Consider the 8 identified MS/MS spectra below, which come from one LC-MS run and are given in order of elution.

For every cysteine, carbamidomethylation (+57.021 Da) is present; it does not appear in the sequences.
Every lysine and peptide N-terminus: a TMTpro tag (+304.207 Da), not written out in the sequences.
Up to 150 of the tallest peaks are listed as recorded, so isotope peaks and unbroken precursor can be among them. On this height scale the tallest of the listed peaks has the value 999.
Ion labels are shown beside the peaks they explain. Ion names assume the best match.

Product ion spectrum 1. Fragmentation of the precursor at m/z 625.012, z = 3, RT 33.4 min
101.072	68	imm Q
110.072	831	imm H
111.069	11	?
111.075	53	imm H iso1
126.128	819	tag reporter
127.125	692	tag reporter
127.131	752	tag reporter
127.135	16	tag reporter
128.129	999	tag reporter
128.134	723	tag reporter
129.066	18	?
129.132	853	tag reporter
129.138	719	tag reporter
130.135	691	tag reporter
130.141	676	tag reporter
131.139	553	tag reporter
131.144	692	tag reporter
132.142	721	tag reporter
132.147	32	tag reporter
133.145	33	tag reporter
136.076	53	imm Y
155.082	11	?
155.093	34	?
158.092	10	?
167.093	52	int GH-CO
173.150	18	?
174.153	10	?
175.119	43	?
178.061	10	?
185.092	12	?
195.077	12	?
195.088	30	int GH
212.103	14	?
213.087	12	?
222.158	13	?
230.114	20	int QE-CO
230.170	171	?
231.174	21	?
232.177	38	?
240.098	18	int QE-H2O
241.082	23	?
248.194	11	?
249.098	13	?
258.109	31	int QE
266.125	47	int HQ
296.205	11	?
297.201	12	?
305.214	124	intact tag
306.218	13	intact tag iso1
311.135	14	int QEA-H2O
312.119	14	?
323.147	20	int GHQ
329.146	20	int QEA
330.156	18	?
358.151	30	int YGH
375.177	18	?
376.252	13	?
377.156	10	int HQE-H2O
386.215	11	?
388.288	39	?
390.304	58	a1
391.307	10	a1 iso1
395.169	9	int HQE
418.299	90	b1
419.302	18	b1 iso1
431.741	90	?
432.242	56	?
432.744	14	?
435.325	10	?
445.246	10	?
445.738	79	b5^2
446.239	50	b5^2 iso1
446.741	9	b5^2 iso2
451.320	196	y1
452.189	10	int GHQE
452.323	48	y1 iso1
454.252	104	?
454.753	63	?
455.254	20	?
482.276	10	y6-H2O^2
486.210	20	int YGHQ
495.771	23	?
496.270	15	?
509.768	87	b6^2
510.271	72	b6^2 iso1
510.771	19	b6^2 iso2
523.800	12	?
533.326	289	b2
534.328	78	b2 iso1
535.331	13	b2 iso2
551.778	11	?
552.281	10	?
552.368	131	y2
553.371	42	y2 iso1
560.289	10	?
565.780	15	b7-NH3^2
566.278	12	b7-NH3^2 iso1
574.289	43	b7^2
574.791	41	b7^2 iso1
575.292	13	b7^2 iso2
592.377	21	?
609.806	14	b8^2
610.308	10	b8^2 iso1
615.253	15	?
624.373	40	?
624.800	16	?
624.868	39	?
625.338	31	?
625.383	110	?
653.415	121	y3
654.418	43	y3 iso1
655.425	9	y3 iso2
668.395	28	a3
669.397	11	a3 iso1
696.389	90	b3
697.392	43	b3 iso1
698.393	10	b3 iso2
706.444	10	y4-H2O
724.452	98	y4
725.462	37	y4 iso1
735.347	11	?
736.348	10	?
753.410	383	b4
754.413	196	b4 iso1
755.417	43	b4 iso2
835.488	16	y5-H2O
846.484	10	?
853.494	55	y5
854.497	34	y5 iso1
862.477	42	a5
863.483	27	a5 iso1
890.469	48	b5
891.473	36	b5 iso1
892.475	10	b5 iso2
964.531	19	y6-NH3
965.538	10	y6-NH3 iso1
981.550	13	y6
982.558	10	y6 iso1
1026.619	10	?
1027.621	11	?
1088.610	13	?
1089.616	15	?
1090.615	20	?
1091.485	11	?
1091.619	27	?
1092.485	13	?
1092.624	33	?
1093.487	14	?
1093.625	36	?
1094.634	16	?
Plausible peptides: {"IDYGHQEATTK isolated at M+2": 0.99}
Residues the ladder does not order: none

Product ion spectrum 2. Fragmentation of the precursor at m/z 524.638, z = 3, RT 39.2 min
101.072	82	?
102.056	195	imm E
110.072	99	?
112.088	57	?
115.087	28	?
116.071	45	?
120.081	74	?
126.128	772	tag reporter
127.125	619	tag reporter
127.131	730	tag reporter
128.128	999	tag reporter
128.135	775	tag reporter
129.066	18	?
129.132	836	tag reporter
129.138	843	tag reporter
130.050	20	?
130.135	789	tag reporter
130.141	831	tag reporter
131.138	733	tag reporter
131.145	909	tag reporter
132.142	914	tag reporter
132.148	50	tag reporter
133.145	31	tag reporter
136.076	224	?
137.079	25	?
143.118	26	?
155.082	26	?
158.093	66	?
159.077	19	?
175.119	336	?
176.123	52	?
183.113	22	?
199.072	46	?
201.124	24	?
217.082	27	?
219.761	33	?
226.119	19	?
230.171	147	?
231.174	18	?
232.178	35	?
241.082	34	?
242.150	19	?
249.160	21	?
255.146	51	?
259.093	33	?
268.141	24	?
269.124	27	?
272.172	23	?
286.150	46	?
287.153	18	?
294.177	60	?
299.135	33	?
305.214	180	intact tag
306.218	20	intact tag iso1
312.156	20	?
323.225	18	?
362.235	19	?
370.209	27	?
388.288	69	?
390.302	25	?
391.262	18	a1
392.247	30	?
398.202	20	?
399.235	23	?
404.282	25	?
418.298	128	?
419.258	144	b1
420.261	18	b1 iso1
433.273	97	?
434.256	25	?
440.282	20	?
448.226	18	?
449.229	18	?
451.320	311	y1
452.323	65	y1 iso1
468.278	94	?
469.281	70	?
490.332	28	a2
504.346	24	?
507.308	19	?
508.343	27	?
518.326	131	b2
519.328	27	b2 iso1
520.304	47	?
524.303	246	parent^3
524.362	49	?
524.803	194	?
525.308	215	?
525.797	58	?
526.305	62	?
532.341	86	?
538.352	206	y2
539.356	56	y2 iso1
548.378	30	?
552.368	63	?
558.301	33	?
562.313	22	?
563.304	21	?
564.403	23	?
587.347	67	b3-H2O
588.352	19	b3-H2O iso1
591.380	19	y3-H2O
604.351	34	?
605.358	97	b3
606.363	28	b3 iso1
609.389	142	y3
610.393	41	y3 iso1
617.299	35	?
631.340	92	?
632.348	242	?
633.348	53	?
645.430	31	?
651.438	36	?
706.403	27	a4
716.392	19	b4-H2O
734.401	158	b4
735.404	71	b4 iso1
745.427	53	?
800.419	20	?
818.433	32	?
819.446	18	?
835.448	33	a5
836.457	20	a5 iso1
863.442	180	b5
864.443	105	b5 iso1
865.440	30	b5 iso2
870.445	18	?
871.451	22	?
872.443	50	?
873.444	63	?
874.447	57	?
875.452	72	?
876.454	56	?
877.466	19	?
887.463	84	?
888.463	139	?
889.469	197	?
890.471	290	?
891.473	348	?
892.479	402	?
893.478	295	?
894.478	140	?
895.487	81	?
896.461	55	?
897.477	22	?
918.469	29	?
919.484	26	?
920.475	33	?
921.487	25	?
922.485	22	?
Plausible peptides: {"NVSEEVASK isolated at M+1": 0.99}
From protein: Triosephosphate isomerase, chloroplastic (TIM, Q9SKP6)
Residues the ladder does not order: none

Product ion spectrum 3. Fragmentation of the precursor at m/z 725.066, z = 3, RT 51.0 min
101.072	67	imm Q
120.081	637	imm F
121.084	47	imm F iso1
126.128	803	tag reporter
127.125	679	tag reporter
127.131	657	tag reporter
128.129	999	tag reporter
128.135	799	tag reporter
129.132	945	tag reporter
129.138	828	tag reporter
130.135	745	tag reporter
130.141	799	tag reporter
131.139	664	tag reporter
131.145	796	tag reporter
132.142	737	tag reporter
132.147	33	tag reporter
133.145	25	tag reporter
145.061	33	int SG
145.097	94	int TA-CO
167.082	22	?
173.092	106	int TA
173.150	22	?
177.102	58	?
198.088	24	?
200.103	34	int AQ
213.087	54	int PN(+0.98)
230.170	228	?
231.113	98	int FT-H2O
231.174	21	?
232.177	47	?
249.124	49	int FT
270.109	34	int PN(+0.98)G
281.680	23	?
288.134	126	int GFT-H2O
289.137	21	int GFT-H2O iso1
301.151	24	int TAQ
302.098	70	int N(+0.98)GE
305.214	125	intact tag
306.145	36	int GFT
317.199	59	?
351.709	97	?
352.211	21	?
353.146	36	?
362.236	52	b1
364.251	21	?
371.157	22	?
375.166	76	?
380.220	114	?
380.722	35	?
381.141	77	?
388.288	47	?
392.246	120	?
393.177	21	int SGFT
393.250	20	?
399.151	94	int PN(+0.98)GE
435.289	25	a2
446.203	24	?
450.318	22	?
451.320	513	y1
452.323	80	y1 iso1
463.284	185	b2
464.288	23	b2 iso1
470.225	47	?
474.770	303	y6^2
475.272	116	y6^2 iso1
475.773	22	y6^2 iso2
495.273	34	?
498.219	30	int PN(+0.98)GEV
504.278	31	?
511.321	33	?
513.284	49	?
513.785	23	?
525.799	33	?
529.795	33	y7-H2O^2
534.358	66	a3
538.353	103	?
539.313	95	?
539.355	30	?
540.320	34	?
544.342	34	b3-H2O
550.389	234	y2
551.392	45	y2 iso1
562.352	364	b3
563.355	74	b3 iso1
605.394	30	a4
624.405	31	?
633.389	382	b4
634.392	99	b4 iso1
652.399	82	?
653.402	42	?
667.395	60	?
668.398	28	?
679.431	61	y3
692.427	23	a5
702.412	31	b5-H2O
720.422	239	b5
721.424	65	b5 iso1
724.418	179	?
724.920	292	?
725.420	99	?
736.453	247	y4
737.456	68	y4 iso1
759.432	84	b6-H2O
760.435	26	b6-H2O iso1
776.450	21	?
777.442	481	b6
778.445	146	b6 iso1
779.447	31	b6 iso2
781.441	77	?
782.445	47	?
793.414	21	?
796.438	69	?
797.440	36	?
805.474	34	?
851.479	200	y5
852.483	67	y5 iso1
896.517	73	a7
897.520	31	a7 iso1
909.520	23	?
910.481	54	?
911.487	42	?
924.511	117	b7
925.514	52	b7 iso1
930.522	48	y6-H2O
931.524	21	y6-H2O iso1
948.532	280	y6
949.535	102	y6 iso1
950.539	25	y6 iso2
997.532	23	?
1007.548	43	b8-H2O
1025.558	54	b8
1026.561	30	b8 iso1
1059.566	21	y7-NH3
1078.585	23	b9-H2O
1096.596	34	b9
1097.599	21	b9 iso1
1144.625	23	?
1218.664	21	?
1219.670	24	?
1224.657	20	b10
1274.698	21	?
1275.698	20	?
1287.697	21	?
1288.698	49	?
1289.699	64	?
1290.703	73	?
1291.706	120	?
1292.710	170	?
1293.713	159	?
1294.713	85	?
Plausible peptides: {"GTVASGFTAQPN(+0.98)GEVK isolated at M+1": 0.90}
Residues the ladder does not order: none

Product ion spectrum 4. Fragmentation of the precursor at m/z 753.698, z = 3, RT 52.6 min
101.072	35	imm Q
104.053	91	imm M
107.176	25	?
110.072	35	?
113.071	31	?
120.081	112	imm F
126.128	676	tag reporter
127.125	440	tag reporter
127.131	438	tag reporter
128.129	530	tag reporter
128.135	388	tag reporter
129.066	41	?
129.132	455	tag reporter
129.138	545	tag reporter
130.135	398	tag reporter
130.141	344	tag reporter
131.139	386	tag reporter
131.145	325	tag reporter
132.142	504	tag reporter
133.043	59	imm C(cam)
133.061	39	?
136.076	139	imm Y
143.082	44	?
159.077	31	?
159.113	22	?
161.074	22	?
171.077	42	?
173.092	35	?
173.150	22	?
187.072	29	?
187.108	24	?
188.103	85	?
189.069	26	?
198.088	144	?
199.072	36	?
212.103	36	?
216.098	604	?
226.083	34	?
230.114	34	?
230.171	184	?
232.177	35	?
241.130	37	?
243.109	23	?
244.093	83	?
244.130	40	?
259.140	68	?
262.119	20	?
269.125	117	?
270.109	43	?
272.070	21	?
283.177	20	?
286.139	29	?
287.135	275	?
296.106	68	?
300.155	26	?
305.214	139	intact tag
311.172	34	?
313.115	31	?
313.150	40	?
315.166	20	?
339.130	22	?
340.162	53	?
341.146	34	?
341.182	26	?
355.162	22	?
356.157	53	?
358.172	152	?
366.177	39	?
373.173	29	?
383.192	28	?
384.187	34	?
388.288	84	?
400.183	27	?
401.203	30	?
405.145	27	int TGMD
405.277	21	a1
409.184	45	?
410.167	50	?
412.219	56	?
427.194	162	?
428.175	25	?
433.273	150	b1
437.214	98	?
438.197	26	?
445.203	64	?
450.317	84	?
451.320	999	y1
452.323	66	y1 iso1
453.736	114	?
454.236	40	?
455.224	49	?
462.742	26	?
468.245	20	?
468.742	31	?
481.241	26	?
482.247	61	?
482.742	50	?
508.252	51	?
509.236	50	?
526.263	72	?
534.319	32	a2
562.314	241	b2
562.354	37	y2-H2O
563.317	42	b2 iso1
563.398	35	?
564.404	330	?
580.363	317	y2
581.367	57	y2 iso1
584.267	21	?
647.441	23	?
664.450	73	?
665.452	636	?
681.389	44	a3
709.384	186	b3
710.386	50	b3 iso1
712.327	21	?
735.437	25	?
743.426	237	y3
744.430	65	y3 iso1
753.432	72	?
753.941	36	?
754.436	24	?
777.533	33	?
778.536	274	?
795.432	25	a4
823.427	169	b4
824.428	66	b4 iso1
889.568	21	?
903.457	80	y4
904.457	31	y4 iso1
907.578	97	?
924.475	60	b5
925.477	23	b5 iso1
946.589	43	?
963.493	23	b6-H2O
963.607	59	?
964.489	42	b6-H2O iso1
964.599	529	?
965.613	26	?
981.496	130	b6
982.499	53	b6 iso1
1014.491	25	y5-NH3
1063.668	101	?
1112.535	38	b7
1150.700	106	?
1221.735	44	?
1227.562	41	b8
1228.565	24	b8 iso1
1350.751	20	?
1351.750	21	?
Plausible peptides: {"QEFNTGMDQCYEK isolated at M+1": 0.99}
Residues the ladder does not order: none

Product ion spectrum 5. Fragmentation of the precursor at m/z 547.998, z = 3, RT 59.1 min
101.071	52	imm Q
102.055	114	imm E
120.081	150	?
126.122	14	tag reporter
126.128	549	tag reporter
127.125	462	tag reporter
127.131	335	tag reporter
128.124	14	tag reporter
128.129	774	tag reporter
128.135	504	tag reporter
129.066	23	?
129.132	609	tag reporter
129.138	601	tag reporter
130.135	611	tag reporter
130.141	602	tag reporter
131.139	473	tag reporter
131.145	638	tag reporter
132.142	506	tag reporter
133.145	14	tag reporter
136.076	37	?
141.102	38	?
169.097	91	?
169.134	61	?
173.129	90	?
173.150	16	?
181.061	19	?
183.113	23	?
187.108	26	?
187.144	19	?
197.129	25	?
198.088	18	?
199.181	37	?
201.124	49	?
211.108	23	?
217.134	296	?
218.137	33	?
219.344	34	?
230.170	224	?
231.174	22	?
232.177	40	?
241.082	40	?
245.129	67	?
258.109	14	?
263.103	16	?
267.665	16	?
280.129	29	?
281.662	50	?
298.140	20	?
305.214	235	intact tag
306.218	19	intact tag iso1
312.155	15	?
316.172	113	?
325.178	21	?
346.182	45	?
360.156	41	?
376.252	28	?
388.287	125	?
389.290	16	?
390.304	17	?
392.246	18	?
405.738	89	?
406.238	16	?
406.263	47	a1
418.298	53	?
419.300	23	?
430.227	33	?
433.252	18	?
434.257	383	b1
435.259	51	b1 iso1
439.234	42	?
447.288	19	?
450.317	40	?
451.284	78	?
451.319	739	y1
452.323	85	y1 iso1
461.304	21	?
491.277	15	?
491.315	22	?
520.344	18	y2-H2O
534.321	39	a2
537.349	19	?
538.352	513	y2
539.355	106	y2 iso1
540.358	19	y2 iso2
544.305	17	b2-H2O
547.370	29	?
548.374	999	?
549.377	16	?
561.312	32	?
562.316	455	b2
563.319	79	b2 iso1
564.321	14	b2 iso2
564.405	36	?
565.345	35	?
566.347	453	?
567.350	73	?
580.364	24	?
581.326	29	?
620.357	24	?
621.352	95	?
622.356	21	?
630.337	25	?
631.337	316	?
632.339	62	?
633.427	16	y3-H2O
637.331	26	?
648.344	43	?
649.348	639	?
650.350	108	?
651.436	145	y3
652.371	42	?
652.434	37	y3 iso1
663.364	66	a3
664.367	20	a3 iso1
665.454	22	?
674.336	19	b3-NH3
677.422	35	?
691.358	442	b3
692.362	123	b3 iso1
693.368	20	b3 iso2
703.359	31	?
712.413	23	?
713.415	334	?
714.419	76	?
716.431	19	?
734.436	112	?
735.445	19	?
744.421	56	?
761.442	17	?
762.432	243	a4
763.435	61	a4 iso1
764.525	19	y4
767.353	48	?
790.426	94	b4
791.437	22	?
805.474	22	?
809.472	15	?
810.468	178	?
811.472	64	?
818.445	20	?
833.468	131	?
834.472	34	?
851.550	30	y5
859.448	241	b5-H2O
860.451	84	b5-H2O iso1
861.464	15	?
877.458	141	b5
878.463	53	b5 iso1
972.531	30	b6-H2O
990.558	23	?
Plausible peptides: {"EQEVSLLSK isolated at M+1": 0.99}
Residues the ladder does not order: none

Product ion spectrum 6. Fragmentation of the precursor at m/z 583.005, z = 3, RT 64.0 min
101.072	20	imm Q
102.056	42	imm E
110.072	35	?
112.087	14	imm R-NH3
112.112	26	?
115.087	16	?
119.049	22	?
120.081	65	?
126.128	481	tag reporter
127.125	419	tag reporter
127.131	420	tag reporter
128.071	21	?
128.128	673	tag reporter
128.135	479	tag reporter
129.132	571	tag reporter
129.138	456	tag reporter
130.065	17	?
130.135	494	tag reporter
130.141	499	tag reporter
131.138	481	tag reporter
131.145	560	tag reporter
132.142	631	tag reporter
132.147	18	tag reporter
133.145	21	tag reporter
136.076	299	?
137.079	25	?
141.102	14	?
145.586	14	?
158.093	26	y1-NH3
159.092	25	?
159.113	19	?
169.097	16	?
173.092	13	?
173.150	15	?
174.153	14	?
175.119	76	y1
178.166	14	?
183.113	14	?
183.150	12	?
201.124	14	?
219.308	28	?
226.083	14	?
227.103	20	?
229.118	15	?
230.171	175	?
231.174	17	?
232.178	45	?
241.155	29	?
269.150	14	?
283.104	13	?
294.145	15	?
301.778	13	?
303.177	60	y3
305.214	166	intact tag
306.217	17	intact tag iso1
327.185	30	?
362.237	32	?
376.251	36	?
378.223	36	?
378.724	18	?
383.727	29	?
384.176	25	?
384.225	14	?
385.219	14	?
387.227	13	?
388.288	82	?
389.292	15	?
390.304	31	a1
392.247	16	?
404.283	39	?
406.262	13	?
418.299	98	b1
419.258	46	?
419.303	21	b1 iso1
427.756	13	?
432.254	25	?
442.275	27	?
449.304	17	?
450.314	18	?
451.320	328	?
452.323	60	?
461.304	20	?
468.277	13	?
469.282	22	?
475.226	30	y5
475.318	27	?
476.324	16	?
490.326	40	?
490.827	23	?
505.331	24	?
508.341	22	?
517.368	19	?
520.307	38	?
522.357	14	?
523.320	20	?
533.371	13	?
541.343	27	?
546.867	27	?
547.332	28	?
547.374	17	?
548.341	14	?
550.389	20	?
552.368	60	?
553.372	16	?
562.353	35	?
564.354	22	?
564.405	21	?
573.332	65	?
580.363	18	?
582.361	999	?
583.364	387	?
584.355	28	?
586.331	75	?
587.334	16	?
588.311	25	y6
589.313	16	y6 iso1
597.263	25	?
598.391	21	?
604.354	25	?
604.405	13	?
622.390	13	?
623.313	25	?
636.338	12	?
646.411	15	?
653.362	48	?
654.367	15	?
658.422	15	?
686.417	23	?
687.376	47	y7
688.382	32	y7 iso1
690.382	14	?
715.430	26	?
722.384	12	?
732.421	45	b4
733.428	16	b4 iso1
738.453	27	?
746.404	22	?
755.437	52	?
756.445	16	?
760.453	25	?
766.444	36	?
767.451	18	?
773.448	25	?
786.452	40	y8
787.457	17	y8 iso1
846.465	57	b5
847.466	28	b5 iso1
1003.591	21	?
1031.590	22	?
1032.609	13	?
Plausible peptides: {"IEGQNLVVLGDGAR isolated at M+2": 0.99}
Residues the ladder does not order: E2-Q4, G10-D11, G12-A13

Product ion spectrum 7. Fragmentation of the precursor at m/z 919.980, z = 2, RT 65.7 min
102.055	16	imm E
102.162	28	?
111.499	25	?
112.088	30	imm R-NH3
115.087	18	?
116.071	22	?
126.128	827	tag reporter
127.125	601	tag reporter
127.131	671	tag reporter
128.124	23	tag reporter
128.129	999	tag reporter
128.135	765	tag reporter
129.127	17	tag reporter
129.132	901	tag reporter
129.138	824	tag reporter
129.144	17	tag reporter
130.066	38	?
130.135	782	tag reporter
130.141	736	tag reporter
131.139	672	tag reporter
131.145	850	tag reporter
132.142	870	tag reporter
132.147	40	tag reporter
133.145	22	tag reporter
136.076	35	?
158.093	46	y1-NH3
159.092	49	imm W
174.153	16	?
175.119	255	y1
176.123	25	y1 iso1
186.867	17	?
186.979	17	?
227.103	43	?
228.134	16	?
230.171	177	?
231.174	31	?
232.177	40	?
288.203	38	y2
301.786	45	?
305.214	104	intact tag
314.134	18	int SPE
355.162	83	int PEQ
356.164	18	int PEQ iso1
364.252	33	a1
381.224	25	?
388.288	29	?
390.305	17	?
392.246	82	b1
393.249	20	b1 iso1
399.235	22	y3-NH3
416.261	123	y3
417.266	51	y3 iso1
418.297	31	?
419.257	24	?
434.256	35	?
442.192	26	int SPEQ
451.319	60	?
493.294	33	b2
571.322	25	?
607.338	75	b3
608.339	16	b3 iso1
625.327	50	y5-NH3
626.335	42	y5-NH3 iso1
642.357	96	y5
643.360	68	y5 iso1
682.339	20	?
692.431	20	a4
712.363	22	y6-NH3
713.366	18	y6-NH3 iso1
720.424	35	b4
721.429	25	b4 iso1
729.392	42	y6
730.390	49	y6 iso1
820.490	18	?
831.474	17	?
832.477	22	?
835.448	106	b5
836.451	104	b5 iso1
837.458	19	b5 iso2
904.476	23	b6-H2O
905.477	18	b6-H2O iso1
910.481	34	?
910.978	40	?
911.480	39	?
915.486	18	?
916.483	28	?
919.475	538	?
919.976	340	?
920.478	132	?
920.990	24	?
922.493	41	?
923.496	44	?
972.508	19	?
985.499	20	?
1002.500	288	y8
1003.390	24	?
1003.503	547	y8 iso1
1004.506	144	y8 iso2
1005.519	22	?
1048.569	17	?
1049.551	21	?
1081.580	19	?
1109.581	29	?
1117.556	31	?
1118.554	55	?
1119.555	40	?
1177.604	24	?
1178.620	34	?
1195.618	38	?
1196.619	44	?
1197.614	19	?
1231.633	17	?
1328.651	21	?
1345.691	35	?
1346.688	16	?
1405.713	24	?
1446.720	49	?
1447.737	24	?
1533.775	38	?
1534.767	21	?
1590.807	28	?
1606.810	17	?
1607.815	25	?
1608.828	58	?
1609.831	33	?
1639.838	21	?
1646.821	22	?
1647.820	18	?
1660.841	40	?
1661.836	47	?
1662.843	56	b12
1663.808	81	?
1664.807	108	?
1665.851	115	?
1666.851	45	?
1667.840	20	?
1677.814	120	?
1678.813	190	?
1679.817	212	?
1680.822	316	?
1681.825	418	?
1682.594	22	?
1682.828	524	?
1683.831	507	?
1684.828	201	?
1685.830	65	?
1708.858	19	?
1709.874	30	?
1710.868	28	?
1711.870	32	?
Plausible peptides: {"STNLDSWSPEQLR isolated at M+2": 0.99}
Residues the ladder does not order: S6-W7, P9-E10

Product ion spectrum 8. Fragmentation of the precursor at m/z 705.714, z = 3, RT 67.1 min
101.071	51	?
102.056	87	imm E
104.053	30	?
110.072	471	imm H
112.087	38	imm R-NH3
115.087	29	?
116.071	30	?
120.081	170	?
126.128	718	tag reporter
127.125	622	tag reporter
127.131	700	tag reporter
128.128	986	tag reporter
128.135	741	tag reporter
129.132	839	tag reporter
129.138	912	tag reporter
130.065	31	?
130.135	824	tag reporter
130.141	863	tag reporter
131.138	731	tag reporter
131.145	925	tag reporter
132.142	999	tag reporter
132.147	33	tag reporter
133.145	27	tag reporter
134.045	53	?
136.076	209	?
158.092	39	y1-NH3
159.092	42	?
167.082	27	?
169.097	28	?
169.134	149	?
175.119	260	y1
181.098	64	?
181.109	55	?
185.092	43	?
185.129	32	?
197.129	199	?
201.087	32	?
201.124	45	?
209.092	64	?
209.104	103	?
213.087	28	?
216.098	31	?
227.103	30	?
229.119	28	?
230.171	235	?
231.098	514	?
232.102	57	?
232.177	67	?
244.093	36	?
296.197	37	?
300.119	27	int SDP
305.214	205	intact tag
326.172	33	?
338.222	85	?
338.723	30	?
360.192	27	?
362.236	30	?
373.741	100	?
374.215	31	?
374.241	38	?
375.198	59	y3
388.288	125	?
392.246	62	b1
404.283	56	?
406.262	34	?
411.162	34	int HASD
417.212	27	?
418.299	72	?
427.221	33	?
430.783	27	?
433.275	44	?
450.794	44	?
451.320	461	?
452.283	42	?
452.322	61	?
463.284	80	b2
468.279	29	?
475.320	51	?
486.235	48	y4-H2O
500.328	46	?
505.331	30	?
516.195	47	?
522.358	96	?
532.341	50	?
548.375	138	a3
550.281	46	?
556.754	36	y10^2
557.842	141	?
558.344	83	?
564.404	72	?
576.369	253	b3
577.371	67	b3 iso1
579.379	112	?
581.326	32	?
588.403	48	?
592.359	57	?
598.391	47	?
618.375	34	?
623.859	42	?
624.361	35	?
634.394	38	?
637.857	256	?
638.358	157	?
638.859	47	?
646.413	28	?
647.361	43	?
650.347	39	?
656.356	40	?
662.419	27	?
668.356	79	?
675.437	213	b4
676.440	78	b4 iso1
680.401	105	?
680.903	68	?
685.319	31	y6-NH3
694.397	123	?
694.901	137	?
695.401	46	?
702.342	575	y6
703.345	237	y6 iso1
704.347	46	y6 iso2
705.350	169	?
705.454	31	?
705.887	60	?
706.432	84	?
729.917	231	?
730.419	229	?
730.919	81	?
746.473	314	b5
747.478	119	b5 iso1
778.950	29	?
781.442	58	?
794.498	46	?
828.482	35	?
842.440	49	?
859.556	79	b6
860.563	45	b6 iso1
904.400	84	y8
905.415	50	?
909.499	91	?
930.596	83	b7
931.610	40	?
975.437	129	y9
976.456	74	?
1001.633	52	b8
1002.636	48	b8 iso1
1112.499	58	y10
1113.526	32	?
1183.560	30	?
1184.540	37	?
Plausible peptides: {"SALVALAAHASDPTEAER isolated at M+2": 0.99}
Residues the ladder does not order: S11-D12, P13-E15, A16-E17

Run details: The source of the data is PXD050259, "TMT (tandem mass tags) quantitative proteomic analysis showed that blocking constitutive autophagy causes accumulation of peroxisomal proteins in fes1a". The specimen is from Arabidopsis thaliana. The study asks how autophagy contributes to acquired thermotolerance in Arabidopsis lacking the HSP70 co-chaperone FES1a. atg7 and atg7 fes1a seedlings were heat-acclimated, exposed to lethal heat stress and allowed to recover for 24 h, with unstressed seedlings as controls, in three biological replicates. Proteomes were compared by TMT quantitative proteomics. Nine-day-old seedlings were lysed in SDT buffer, digested with trypsin by FASP, and 100 µg peptides per sample were TMT-labelled. The pooled peptides were fractionated and analysed by LC-MS/MS on a Q Exactive HF. The sample: material: seedlings; medium: MS solid medium. The proteins underwent trypsin digestion. Spectra from Q Exactive HF, fragmentation method HCD.